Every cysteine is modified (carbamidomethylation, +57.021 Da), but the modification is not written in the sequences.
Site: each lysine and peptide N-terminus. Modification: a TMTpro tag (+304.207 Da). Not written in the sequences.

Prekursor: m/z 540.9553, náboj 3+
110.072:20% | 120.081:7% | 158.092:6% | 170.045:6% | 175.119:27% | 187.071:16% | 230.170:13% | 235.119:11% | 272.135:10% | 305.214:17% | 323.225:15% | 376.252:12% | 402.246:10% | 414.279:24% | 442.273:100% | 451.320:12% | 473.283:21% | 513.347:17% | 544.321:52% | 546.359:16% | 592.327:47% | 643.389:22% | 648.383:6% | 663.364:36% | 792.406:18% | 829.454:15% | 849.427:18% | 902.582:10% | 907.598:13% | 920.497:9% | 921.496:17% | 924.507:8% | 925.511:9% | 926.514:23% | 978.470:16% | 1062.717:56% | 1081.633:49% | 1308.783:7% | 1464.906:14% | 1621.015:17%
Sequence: ATDAEGEVAALNR [0.99]
Modifications: only the fixed ones | Elemental formula: C61[13C]7H114N18[15N]2O25 | Explained intensity: 40% | Backbone bonds with an ion: 10 of 12 | Protein match: Tropomyosin alpha-1 chain isoform X1 (LOC103049418, A0A9F2R1H3) | Residues: 78-90 | Taxon: Python bivittatus | Neutral mass: 1619.844 Da | Order taken from the database: T2-D3, L11-N12
Annotation: 158.09 = y1-NH3, 175.12 = y1, 272.14 = y2-NH3, 305.21 = cleaved tag, 376.25 = b1, 402.25 = y3, 473.28 = y4, 544.32 = y5, 592.33 = b3, 643.39 = y6, 663.36 = b4, 792.41 = b5, 829.45 = y8, 849.43 = b6, 978.47 = b7

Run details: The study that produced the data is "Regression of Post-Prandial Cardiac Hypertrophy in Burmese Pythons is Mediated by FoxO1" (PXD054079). The sample analysed here came from Python bivittatus. Recorded for this sample: material: heart ventricle tissue; mixed: pooled feeding timepoints (TMT multiplex). Digest: trypsin. Measurements were performed with Q Exactive HF-X as the instrument. The software merged each recognised isotope cluster into one peak at charge 1.